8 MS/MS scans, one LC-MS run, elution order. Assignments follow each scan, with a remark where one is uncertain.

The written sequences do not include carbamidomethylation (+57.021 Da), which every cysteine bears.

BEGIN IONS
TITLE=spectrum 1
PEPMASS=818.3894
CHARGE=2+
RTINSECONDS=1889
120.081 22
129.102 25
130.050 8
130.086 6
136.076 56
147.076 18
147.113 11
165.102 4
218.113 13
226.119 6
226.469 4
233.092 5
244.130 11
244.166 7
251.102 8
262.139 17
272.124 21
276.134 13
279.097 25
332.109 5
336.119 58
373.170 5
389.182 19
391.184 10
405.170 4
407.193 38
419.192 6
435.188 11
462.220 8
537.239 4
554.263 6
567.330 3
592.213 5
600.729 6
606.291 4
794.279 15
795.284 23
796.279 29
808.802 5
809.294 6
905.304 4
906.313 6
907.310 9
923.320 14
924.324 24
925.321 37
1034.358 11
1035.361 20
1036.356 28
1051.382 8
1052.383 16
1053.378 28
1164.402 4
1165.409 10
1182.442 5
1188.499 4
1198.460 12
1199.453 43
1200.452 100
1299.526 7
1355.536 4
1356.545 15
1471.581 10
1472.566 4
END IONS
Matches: {"TDDVAGDGTTTATVLAQ": "60%"}
Annotated peaks: 147.08 -> y1, 218.11 -> y2, 332.11 -> b3, 130.05 -> y1-NH3, 1188.50 -> b13-H2O

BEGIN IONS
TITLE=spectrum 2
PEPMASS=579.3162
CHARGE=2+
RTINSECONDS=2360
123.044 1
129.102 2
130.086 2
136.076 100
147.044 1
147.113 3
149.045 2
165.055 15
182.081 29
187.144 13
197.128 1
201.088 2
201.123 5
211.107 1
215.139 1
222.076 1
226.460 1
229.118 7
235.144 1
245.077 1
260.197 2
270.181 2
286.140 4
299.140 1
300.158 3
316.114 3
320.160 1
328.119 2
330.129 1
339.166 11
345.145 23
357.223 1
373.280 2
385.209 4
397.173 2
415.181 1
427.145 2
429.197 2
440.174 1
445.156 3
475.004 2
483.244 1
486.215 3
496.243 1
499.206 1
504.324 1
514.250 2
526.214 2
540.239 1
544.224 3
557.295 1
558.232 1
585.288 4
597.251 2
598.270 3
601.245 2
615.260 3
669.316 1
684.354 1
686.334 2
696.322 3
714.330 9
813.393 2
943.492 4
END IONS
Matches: {"TLN[Ammonia-loss]NDIMLIK": "20%", "TLNN[Ammonia-loss]DIMLIK": "20%"}
The doubt is over which residue is modified.
Annotated peaks for the leading candidate: 147.11 -> y1, 260.20 -> y2, 373.28 -> y3, 504.32 -> y4, 943.49 -> y8, 215.14 -> b2, 129.10 -> y1-H2O, 130.09 -> y1-NH3, 197.13 -> b2-H2O, 187.14 -> a2

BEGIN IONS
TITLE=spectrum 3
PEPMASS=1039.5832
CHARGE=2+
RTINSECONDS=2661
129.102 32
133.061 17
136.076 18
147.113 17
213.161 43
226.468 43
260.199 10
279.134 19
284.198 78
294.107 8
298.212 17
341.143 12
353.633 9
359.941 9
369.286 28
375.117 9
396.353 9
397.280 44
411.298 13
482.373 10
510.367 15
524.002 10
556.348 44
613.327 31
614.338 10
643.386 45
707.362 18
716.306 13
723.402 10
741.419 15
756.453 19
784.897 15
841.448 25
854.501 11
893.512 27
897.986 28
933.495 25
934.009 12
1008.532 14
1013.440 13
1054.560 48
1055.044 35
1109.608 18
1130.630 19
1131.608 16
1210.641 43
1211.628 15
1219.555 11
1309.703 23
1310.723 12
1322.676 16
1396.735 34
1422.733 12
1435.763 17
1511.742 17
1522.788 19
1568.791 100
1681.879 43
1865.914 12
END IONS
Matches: {"VLALLGDSVTTDHISPAGAIK": "99%"}
Calculated monoisotopic mass: 2077.1419 Da
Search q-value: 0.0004
Order taken from the database: V1-L2, P16-A19
Annotated peaks: 147.11 -> y1, 260.20 -> y2, 556.35 -> y6, 643.39 -> y7, 756.45 -> y8, 893.51 -> y9, 1008.53 -> y10, 1109.61 -> y11, 1210.64 -> y12, 1309.70 -> y13, 1396.74 -> y14, 1511.74 -> y15, 1568.79 -> y16, 784.90 -> y16++, 1681.88 -> y17, 841.45 -> y17++, 897.99 -> y18++, 933.50 -> y19++, 213.16 -> b2, 284.20 -> b3, 397.28 -> b4, 510.37 -> b5, 1322.68 -> b13, 1435.76 -> b14, 1522.79 -> b15, 129.10 -> y1-H2O, 369.29 -> a4, 482.37 -> a5, 298.21 -> int. LAL, 411.30 -> int. LALL

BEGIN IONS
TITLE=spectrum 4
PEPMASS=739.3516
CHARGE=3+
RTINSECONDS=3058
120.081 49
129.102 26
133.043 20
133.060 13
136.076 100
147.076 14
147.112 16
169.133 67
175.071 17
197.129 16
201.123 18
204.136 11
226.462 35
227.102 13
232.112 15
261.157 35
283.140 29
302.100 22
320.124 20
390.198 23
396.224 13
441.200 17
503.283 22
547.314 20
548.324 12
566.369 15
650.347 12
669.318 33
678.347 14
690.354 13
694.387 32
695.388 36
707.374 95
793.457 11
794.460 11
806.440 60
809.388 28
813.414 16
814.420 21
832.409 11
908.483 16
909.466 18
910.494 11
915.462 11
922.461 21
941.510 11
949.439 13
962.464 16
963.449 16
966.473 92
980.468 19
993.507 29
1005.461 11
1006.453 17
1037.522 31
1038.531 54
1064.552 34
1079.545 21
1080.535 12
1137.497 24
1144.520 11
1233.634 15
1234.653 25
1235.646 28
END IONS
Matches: {"SSYPGQITGN[Deamidated]MICVGFLEGGK": "45%", "SSYPGQ[Deamidated]ITGNMICVGFLEGGK": "35%", "SSYPGQITGNMICVGFLEGGK via the M+1 peak": "15%"}
Annotated peaks for the leading candidate: 147.11 -> y1, 204.14 -> y2, 261.16 -> y3, 390.20 -> y4, 503.28 -> y5, 650.35 -> y6, 707.37 -> y7, 806.44 -> y8, 966.47 -> y9, 1079.55 -> y10, 175.07 -> b2, 1006.45 -> b10, 1137.50 -> b11, 129.10 -> y1-H2O, 690.35 -> y7-NH3, 949.44 -> y9-NH3, 320.12 -> b3-H2O, 147.08 -> a2, 283.14 -> int. PGQ, 396.22 -> int. PGQI, 120.08 -> Imm-F, 133.04 -> Imm-C(cam), 136.08 -> Imm-Y

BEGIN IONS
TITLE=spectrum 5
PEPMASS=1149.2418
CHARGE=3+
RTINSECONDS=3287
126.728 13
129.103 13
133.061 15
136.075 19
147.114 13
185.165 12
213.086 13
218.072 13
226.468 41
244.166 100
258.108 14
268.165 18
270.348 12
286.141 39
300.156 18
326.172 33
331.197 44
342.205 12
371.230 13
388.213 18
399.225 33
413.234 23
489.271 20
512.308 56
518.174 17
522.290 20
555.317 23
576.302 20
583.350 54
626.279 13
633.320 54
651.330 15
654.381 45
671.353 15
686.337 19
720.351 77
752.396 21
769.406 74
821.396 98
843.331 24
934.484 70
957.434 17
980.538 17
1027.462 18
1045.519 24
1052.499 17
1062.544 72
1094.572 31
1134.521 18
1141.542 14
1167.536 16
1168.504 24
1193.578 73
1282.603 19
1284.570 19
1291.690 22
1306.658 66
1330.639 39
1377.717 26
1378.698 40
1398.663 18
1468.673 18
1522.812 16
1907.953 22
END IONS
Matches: {"VADLLAADPIDP[Oxidation]VETGEDDLALMQLTSGSTGSPK via the M+3 peak": "85%"}
Calculated monoisotopic mass: 3441.6709 Da
Order taken from the database: V1-D3, P9-D11, P12-L20
Annotated peaks: 147.11 -> y1, 244.17 -> y2, 331.20 -> y3, 388.21 -> y4, 489.27 -> y5, 576.30 -> y6, 633.32 -> y7, 720.35 -> y8, 821.40 -> y9, 934.48 -> y10, 1062.54 -> y11, 1193.58 -> y12, 1306.66 -> y13, 1377.72 -> y14, 286.14 -> b3, 399.23 -> b4, 512.31 -> b5, 583.35 -> b6, 654.38 -> b7, 769.41 -> b8, 1094.57 -> b11, 129.10 -> y1-H2O, 1045.52 -> y11-NH3, 371.23 -> a4, 213.09 -> int. DP, 258.11 -> int. AAD, 300.16 -> int. ADL, 326.17 -> int. DPI, 342.21 -> int. DLL

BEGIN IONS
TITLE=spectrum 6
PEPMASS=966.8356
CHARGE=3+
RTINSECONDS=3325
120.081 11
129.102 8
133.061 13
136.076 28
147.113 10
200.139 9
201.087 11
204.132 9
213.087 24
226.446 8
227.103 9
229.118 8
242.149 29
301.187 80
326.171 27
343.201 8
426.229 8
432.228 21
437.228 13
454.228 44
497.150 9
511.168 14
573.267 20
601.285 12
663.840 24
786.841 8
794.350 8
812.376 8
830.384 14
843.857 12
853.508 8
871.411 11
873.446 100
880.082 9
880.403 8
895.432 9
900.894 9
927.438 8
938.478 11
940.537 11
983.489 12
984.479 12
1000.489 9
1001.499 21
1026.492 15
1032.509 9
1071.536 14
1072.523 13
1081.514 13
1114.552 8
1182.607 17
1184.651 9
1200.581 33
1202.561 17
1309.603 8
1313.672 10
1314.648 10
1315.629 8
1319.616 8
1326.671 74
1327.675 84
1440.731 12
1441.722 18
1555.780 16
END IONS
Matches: {"WM[Oxidation]GSGPLTGLAEIQLPDLQPGSSIMPGK via the M+2 peak": "55%", "WMGSGPLTGLAEIQLP[Oxidation]DLQPGSSIMPGK via the M+2 peak": "15%"}
The doubt is over which residue is modified.
Annotated peaks for the leading candidate: 147.11 -> y1, 204.13 -> y2, 301.19 -> y3, 432.23 -> y4, 873.45 -> y9, 437.23 -> y9++, 1001.50 -> y10, 1326.67 -> y13, 663.84 -> y13++, 129.10 -> y1-H2O, 983.49 -> y10-H2O, 984.48 -> y10-NH3, 242.15 -> int. GLA, 326.17 -> int. LPD, 454.23 -> int. QLPD, 573.27 -> int. PGSSIM, 1327.68 -> y13 iso1

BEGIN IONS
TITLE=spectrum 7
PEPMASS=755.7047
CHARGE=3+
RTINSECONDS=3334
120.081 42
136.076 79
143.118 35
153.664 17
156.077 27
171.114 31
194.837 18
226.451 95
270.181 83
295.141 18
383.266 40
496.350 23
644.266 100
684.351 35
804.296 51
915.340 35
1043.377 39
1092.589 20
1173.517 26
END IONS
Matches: {"GLVLIAFSQYLQQCPFDEH": "90%"}
Calculated monoisotopic mass: 2264.0936 Da
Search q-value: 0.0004
Order taken from the database: G1-L2, A6-Y10, L11-Q13, P15-E18
Annotated peaks: 156.08 -> y1, 644.27 -> y5, 804.30 -> y6, 1173.52 -> y9, 171.11 -> b2, 270.18 -> b3, 383.27 -> b4, 496.35 -> b5, 915.34 -> y7-NH3, 1043.38 -> y8-NH3, 143.12 -> a2, 120.08 -> Imm-F, 136.08 -> Imm-Y

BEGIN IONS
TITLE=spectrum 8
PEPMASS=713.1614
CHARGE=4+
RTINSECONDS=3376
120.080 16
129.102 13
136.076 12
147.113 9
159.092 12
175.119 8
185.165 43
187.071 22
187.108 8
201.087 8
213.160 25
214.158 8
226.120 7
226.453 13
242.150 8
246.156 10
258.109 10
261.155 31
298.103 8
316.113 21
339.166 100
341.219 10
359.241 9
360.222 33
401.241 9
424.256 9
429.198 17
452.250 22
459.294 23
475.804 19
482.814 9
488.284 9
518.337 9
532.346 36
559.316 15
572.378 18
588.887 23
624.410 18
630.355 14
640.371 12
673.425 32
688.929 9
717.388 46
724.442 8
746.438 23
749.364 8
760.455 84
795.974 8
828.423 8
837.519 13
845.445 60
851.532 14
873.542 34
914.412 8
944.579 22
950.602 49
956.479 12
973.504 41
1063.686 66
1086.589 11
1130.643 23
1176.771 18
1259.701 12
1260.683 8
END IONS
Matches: {"VIQSGK[Methyl]PLLIIAEDVEGEALSTLVVNK": "80%"}
Annotated peaks: 147.11 -> y1, 261.16 -> y2, 360.22 -> y3, 459.29 -> y4, 572.38 -> y5, 673.43 -> y6, 760.46 -> y7, 873.54 -> y8, 944.58 -> y9, 1130.64 -> y11, 1259.70 -> y12, 630.36 -> y12++, 213.16 -> b2, 341.22 -> b3, 724.44 -> b7, 837.52 -> b8, 950.60 -> b9, 475.80 -> b9++, 1063.69 -> b10, 532.35 -> b10++, 1176.77 -> b11, 588.89 -> b11++, 624.41 -> b12++, 688.93 -> b13++, 746.44 -> b14++, 795.97 -> b15++, 129.10 -> y1-H2O, 828.42 -> y16-H2O++, 185.17 -> a2, 187.07 -> int. EG, 201.09 -> int. AE, 242.15 -> int. IQ, 258.11 -> int. GEA, 298.10 -> int. AED-H2O, 316.11 -> int. AED, 401.24 -> int. STLV, 429.20 -> int. IAED

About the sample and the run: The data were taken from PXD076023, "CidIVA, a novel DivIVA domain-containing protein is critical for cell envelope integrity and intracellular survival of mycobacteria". FLAG immunoprecipitation from cell lysates; reduction with TCEP, alkylation with iodoacetamide, trypsin digestion 16 h at 37 °C, C18 cleanup; LC-MS/MS on Orbitrap, Proteome Discoverer results. The digesting enzyme was trypsin. Fragmentation was carried out by HCD, with orbitrap as the instrument.